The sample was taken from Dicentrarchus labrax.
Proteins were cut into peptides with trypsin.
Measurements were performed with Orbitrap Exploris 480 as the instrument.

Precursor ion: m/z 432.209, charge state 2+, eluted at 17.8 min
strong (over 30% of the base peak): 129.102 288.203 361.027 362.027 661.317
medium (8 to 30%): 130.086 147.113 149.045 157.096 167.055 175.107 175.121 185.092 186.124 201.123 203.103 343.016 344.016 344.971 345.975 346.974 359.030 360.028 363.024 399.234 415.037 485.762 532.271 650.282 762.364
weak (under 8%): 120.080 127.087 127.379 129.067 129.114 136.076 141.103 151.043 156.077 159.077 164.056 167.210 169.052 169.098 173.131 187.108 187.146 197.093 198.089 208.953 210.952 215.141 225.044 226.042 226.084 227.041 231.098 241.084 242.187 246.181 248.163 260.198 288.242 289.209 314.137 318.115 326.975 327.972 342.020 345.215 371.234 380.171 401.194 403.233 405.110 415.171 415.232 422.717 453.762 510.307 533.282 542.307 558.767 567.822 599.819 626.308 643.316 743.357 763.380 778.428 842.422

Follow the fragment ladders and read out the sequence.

The precursor appears at m/z 432.209 with charge 2+; its neutral mass is 862.403 Da.

The y-ion series, read from the C-terminus, with a start of 19.018 (water plus a proton):
y1 175.121: +156.103 = R
y2 288.203: +113.082 = L/I
y3 403.233: +115.030 = D
y4 532.271: +129.038 = E
y5 661.317: +129.046 = E
y6 762.364: +101.047 = T
MH+ - last y ion: 101.05 = T

It matches TTEEDLR, which is 862.403 Da by calculation. The masses do not tell L from I, so that choice is not read from the ladders.

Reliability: 99%
Explained peaks: 129.114 = imm R, 175.107 = a2+, 175.121 = y1+, 185.092 = b2-H2O+, 203.103 = b2+, 288.203 = y2+, 314.137 = b3-H2O+, 403.233 = y3+, 532.271 = y4+, 643.316 = y5-H2O+, 661.317 = y5+, 762.364 = y6+